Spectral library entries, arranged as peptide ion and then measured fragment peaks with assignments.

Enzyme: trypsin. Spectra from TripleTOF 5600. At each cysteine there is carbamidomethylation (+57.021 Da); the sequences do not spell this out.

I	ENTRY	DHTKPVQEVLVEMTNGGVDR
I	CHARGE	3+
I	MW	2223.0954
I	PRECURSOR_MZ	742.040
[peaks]
169.132 9 | 175.119 10 [y1] | 213.161 9 [VL internal] | 253.094 38 [b2] |
290.147 10 [y2] | 336.137 9 | 354.145 13 [b3] | 446.238 16 [y4] |
454.231 8 [PVQE internal] | 486.243 8 | 503.258 43 [y5] | 508.762 11 [b9-H2O^2] |
600.260 12 | 617.297 49 [y6] | 623.851 26 [b11^2] | 688.380 20 |
688.865 22 | 689.352 15 | 718.348 100 [y7] | 736.375 12 [p-NH3^3] |
736.698 23 | 804.401 13 [b14^2] | 804.917 8 | 806.411 13 [b7] |
832.367 11 [y8-NH3] | 849.388 99 [y8] | 861.427 10 [b15^2] | 935.458 14 [b8] |
935.485 8 | 960.412 14 [y9-H2O] | 978.433 78 [y9] | 1034.510 16 |
1034.528 24 [b9] | 1077.484 72 [y10] | 1147.605 66 [b10] | 1147.626 16 |
1190.577 32 [y11] | 1247.670 12 | 1289.656 9 [y12] | 2224.099 71 [p]
$$$$
Confidence in the match: 99%

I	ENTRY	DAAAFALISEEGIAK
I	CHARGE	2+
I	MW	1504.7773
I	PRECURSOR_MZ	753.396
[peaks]
120.078 14 | 147.114 21 [y1] | 159.074 17 [a2] | 187.070 24 [b2] |
213.093 21 | 217.081 17 [SE internal] | 218.144 22 | 258.110 96 [b3] |
301.159 14 | 329.144 90 [b4] | 331.237 14 [y3] | 334.131 21 |
360.159 17 | 388.249 31 [y4] | 400.181 21 | 403.146 21 [SEEG internal] |
431.198 27 | 449.140 17 | 476.210 31 [b5] | 517.297 38 [y5] |
518.265 16 | 547.244 45 [b6] | 583.233 16 | 615.315 17 |
643.252 14 | 646.343 36 [y6] | 656.379 14 | 660.340 79 [b7] |
733.370 100 [y7] | 735.342 52 | 736.357 14 | 773.417 33 [b8] |
846.456 76 [y8] | 847.442 31 | 959.528 87 [y9] | 1030.582 100 [y10] |
1031.602 48 | 1177.658 56 [y11] | 1178.633 56 | 1288.648 14 [b13]
$$$$
Confidence in the match: 99%

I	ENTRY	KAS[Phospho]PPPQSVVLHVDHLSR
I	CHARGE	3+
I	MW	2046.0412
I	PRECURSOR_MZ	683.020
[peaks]
110.071 9 [immonium H] | 126.053 4 | 129.101 5 | 153.101 3 |
167.080 3 | 175.117 3 [y1] | 183.114 3 [b2-NH3] | 200.140 4 [b2] |
226.121 3 | 239.149 5 | 251.150 9 [LH internal] | 252.148 4 |
262.147 3 [y2] | 264.134 12 | 269.159 17 [b3-H3PO4] | 295.138 4 |
352.169 4 | 367.134 4 [b3] | 375.232 3 [y3] | 432.233 3 [y7^2] |
463.258 4 [b5-H3PO4] | 489.263 3 | 509.274 2 [PPQSV internal] | 512.293 34 [y4] |
627.317 14 [y5] | 726.391 13 [y6] | 792.432 4 [y14^2] | 792.945 7 |
840.951 4 [y15^2] | 855.359 3 [b8-H2O] | 863.451 18 [y7] | 973.473 3 |
976.533 6 [y8] | 977.544 8 | 1076.582 3 | 1261.702 3 [y11] |
1487.805 3 | 1681.914 17 | 1950.072 6 | 2048.051 100
$$$$
Confidence in the match: 99%

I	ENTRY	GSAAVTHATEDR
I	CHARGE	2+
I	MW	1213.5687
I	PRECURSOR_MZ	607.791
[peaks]
175.121 21 [y1] | 185.042 100 | 186.048 65 | 198.087 32 [b3-H2O] |
210.986 39 | 211.986 33 | 216.098 23 [b3] | 241.930 17 |
283.009 33 | 283.939 27 | 284.009 46 | 285.955 13 |
287.132 19 [b4] | 290.150 19 [y2] | 339.912 9 | 347.844 16 |
348.073 10 | 355.963 19 | 364.670 10 [y6^2] | 373.971 9 |
374.040 7 | 415.707 9 | 419.182 7 [y3] | 446.061 24 |
446.146 7 | 465.219 9 | 520.228 14 [y4] | 521.243 13 |
575.612 6 | 591.270 41 [y5] | 671.339 6 | 695.306 4 |
728.340 29 [y6] | 729.333 6 | 811.364 6 [y7-H2O] | 812.396 6 |
829.382 63 [y7] | 928.447 18 [y8] | 929.384 6 | 1214.574 86 [p]
$$$$
Confidence in the match: 99%

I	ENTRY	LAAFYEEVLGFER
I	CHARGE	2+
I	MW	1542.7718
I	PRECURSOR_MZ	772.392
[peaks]
120.081 10 [immonium F] | 136.077 11 [immonium Y] | 157.133 14 [a2] | 175.119 9 [y1] |
185.128 33 [b2] | 191.122 7 | 211.145 9 | 256.165 43 [b3] |
265.119 6 [YE-CO internal] | 283.146 11 | 290.150 8 [AAF internal] | 293.114 14 [YE internal] |
304.163 12 [y2] | 375.239 29 [a4] | 382.181 9 | 403.237 11 [b4] |
422.160 10 | 451.237 17 [y3] | 453.236 7 | 493.270 8 |
508.248 100 [y4] | 521.276 9 | 538.303 7 [a5] | 566.297 12 [b5] |
621.335 61 [y5] | 720.406 33 [y6] | 810.360 7 | 849.448 50 [y7] |
852.422 8 | 923.456 19 [b8] | 960.477 12 [y8-H2O] | 978.484 81 [y8] |
1036.524 17 [b9] | 1093.547 6 [b10] | 1123.539 6 [y9-H2O] | 1141.552 64 [y9] |
1288.623 40 [y10] | 1289.565 7 | 1359.659 22 [y11] | 1543.778 69 [p]
$$$$
Confidence in the match: 99%